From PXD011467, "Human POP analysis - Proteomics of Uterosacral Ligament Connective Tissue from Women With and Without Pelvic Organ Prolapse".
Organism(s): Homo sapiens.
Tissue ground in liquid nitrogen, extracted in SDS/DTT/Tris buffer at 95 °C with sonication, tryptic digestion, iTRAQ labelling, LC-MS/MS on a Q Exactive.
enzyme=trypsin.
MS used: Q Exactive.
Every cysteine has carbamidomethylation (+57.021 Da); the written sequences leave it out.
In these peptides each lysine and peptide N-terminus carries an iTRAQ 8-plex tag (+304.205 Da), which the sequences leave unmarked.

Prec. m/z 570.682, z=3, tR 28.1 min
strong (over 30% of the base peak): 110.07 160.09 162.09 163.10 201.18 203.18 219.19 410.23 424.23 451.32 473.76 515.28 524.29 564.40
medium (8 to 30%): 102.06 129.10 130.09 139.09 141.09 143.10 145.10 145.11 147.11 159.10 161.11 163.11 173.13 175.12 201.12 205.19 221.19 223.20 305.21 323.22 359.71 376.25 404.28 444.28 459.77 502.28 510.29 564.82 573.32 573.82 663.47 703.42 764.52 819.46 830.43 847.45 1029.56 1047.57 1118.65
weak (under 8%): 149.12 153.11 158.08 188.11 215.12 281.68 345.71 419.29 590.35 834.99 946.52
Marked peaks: 451.32: y1 +K; 564.40: y2 +L; 663.47: y3 +V; 764.52: y4 +T; 590.35: b2 +RE; 359.71: b3^2+ +Q; 847.45: b4 +E; 424.23: b4^2+; 946.52: b5 +V; 473.76: b5^2+; 1047.57: b6 +T; 524.29: b6^2+; 573.82: b7^2+ +V; 573.32: b2-17; 830.43: b4-17; 1029.56: b6-18; 515.28: b6-18^2+; 564.82: b7-18^2+; 819.46: a4; 102.06: imm E; 305.21: tag ion
Candidate: REQEVTVLK
Assignment confidence: almost certain
Protein match: Myosin-11 (MYH11, P35749)